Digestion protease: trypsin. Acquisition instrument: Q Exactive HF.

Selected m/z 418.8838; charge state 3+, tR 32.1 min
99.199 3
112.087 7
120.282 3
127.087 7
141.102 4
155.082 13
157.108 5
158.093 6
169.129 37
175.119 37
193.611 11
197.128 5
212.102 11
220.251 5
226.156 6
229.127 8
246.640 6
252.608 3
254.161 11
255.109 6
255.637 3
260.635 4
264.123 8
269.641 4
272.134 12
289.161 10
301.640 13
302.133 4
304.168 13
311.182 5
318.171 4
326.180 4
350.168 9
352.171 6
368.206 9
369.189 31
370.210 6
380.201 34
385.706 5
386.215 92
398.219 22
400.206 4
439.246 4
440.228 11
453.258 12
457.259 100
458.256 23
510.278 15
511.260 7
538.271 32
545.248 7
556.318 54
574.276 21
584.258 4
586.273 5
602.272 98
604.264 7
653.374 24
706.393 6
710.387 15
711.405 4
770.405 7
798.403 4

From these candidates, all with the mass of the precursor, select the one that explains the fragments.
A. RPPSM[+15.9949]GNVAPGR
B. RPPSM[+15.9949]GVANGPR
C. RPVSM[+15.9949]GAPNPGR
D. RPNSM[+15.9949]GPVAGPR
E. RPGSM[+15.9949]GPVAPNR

E, peptide RPGSM[+15.9949]GPVAPNR. Matches (b and y ions) = 2 for A, 2 for B, 2 for C, 6 for D and 17 for E.

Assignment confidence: secure
Marked peaks: y4 (457.259) | b6 (602.272) | y3 (386.215) | y5 (556.318) | y1 (175.119) | b4-H2O (380.201) | b6-CH4SO (538.271) | y3-NH3 (369.189) | y6 (653.374) | b4 (398.219) | a6 (574.276) | y7 (710.387) | b6++ (301.640) | internal PG (155.082) | y2-NH3 (272.134) | b2 (254.161) | internal PN (212.102) | y4-NH3 (440.228) | y3++ (193.611) | y2 (289.161) | b7++ (350.168) | y3-H2O (368.206) | b5-H2O++ (264.123) | y4++ (229.127) | internal PG-CO (127.087) | b5 (545.248) | Imm-R-NH3 (112.087) | y1-NH3 (158.093) | b3 (311.182) | internal PV (197.128) | y1-H2O (157.108) | b6-H2O (584.258) | b8 (798.403)